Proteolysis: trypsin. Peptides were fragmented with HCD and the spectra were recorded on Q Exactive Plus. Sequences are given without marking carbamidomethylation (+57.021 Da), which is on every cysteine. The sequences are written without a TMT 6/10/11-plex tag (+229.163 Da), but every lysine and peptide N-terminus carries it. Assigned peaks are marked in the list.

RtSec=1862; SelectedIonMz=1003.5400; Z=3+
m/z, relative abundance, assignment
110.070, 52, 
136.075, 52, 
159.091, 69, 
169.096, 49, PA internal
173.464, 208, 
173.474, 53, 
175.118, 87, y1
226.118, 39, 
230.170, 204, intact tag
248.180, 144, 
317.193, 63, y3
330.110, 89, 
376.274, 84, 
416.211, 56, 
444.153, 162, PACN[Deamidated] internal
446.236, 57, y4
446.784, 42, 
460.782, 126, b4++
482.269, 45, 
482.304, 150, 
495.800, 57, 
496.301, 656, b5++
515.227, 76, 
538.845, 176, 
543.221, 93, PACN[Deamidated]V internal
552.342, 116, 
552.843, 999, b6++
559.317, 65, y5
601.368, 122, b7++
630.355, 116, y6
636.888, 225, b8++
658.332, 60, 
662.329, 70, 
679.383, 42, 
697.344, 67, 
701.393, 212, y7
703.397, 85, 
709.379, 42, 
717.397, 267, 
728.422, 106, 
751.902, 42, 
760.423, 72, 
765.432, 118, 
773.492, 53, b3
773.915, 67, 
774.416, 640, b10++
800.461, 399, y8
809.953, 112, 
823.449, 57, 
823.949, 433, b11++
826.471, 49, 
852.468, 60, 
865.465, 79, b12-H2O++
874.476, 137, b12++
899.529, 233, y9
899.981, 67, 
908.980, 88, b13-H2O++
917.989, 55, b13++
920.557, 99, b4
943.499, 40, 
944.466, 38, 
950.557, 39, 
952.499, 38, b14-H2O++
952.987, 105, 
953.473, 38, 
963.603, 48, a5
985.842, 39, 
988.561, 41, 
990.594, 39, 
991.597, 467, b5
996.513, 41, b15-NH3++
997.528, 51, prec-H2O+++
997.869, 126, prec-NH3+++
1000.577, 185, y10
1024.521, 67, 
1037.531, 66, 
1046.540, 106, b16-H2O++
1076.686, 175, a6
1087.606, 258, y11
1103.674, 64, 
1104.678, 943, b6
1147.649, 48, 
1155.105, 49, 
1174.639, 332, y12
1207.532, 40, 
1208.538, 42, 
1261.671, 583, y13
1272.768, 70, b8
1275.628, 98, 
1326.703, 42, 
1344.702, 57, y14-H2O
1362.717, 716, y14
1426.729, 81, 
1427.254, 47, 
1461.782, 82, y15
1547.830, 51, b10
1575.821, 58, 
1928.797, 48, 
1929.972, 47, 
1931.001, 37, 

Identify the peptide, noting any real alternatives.
EKGFAIPACN[Deamidated]VTSSSTVVAALEAAR
Reliability: 98%

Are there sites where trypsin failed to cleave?
1 (after K2).

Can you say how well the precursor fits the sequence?
The error is -2.4 ppm relative to the theoretical m/z of 1003.5424.

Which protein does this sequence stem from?
Fructose-bisphosphate aldolase (CTHT_0050360, G0SD09, Chaetomium thermophilum), residues 28 to 52.